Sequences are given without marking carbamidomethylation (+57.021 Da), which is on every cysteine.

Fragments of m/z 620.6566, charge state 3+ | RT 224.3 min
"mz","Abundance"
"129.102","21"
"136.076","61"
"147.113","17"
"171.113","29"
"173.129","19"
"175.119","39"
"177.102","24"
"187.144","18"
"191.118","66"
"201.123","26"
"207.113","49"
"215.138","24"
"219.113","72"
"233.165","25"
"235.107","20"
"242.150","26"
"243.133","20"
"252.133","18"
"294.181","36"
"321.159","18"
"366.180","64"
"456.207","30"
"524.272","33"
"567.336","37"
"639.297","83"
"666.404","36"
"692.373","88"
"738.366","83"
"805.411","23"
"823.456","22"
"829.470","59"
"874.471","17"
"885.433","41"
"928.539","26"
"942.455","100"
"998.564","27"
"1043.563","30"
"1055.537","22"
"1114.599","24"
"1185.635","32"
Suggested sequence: AYQSLLELGFVDTEFK
Probability: 90%
Formula: C87H130N18O27
Monoisotopic mass: 1858.9353 Da
Intensity explained: 39%
Cleavages seen: 9 of 15
Observed mass: 1858.948 Da
Order taken from the database: A1-Y2, Q3-E7, T13-E14
Fragment ions: 129.102 y1-H2O, 136.076 immonium Y, 147.113 y1, 207.113 a2, 235.107 b2, 294.181 y2, 524.272 y4, 639.297 y5, 738.366 y6, 805.411 b7, 885.433 y7, 942.455 y8, 1055.537 y9
Further peaks fit a co-eluting peptide: AFFLPTAADVYVAALHR (3+, m/z 621.34): 175.119 y1, 219.113 b2, 366.180 b3, 567.336 y5, 666.404 y6, 829.470 y7, 928.539 y8, 1043.563 y9, 1114.599 y10, 1185.635 y11

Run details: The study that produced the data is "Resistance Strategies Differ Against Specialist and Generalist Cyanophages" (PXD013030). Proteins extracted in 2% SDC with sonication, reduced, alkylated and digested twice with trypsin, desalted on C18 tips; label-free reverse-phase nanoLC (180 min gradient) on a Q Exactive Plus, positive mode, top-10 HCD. Protease: trypsin. Frag. method: HCD.